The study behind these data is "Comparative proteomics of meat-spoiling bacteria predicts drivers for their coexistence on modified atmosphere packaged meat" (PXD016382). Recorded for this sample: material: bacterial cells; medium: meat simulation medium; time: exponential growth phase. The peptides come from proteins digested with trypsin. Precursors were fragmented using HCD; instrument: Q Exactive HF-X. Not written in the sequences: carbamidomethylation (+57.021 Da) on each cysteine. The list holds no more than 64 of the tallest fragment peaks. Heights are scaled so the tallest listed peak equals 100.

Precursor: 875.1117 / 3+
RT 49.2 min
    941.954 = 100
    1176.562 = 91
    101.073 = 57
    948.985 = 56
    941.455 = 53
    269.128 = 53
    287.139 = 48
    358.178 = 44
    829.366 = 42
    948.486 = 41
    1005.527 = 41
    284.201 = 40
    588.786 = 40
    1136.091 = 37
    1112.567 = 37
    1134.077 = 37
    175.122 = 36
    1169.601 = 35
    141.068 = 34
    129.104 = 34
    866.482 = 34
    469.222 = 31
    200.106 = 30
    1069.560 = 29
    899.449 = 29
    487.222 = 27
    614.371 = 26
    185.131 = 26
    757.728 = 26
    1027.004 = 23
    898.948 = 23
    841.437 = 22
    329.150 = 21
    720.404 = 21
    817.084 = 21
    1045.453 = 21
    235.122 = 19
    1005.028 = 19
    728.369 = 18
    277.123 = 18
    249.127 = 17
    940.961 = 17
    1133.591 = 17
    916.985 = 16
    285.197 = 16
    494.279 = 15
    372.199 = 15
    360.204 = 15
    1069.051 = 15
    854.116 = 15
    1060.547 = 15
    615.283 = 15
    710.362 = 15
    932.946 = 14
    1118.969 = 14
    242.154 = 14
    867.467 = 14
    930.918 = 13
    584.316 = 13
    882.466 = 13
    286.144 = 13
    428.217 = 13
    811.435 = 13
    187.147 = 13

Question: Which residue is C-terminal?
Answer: Arginine, i.e. R.

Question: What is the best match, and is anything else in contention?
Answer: GTQAEQIVDTYKIPHISTGDM[+15.9949]FR [confident]

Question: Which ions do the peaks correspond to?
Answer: 1176.56 (y10), 101.07 (immonium Q), 948.99 (y16(2+)+i), 269.13 (b3-H2O), 287.14 (b3), 358.18 (b4), 829.37 (y7), 948.49 (y16(2+)), 1005.53 (y17(2+)+i), 588.79 (y10(2+)), 1112.57 (y10-CH4SO), 175.12 (y1), 141.07 (b2-H2O), 1069.56 (y18(2+)+i), 899.45 (y15(2+)+i), 487.22 (b5), 898.95 (y15(2+)), 841.44 (b15(2+)), 329.15 (int. QAE), 1005.03 (y17(2+)), 728.37 (b7), 1069.05 (y18(2+)), 1060.55 (y18-NH3(2+)), 615.28 (b6), 710.36 (b7-H2O)

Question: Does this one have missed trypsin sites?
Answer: No cut occurred after K12, so the count is 1.

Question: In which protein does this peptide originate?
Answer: Adenylate kinase (adk, A0AAW8RAN2, Carnobacterium divergens), residues 14 to 36; the same sequence is also encoded elsewhere (other genes: 1).